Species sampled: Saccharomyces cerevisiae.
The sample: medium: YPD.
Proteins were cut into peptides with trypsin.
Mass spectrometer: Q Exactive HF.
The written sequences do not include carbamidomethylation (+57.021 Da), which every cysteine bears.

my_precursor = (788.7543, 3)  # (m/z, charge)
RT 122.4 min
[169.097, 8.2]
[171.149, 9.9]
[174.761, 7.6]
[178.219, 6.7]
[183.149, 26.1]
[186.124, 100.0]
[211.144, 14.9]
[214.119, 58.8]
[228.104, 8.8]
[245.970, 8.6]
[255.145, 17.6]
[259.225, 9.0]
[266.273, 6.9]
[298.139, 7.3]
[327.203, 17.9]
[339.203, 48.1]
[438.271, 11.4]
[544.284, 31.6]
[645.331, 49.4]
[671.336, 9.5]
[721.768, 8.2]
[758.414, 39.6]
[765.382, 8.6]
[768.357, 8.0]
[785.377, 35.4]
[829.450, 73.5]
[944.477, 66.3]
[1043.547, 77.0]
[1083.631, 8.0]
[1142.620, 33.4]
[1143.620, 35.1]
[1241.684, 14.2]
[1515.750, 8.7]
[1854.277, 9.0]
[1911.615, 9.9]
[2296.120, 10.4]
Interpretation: NVLTDQNPIQVVVDAITNTGPR
Est. probability: 99%
Mods: none | Share of listed intensity explained: 85% | Bonds covered: 12 of 21 | Protein's organism: Saccharomyces cerevisiae | Neutral mass: 2363.241 Da | Peptide ends: one end was not made by the enzyme | Residues the ladder does not order: N1-V2, T4-Q6, P8-Q10, N18-R22
Assigned peaks:
[169.097, 8.2] <unknown>
[171.149, 9.9] <unknown>
[174.761, 7.6] <unknown>
[178.219, 6.7] <unknown>
[183.149, 26.1] <int PI-CO>
[186.124, 100.0] <a2>
[211.144, 14.9] <int PI>
[214.119, 58.8] <b2>
[228.104, 8.8] <unknown>
[245.970, 8.6] <unknown>
[255.145, 17.6] <y2-NH3>
[259.225, 9.0] <unknown>
[266.273, 6.9] <unknown>
[298.139, 7.3] <unknown>
[327.203, 17.9] <b3>
[339.203, 48.1] <int PIQ>
[438.271, 11.4] <int PIQV>
[544.284, 31.6] <y5>
[645.331, 49.4] <y6>
[671.336, 9.5] <b6>
[721.768, 8.2] <unknown>
[758.414, 39.6] <y7>
[765.382, 8.6] <unknown>
[768.357, 8.0] <b7-NH3>
[785.377, 35.4] <b7>
[829.450, 73.5] <y8>
[944.477, 66.3] <y9>
[1043.547, 77.0] <y10>
[1083.631, 8.0] <unknown>
[1142.620, 33.4] <y11>
[1143.620, 35.1] <y11 13C>
[1241.684, 14.2] <y12>
[1515.750, 8.7] <unknown>
[1854.277, 9.0] <unknown>
[1911.615, 9.9] <unknown>
[2296.120, 10.4] <unknown>